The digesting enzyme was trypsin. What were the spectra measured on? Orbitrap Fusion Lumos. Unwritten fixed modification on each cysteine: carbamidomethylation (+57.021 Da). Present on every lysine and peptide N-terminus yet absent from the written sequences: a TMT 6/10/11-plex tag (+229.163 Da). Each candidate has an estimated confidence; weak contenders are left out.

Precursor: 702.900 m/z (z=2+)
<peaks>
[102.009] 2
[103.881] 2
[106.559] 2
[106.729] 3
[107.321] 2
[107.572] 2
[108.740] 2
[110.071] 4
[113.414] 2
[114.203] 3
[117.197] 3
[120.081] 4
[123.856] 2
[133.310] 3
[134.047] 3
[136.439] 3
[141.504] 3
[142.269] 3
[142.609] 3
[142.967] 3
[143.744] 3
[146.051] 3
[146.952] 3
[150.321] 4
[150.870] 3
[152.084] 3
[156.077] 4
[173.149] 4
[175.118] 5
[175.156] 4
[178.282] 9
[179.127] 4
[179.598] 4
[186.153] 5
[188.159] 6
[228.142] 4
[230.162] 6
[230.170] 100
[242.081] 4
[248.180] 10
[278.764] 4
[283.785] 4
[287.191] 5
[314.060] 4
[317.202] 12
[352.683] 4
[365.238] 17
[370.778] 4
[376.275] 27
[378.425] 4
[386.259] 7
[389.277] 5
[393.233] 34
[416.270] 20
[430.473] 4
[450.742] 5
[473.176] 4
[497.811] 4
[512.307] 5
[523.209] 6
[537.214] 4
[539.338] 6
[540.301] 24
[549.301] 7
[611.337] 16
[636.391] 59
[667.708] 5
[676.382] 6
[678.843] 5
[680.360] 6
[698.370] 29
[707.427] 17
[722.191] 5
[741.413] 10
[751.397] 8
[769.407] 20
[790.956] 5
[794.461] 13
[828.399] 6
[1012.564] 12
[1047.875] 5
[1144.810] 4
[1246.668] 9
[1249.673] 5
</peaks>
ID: YFASAPYK
Est. probability: 0.99
Calculated monoisotopic mass: 1403.7855 Da; Share of listed intensity explained: 57%; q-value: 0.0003; Observed mass: 1403.785 Da; Stretches of unproven order: none
Identified fragments: 120.081 imm(F), 230.170 cleaved tag, 365.238 a1, 376.275 y1, 393.233 b1, 512.307 a2, 539.338 y2, 540.301 b2, 611.337 b3, 636.391 y3, 680.360 b4-H2O, 698.370 b4, 707.427 y4, 741.413 a5, 751.397 b5-H2O, 769.407 b5, 794.461 y5, 1012.564 y7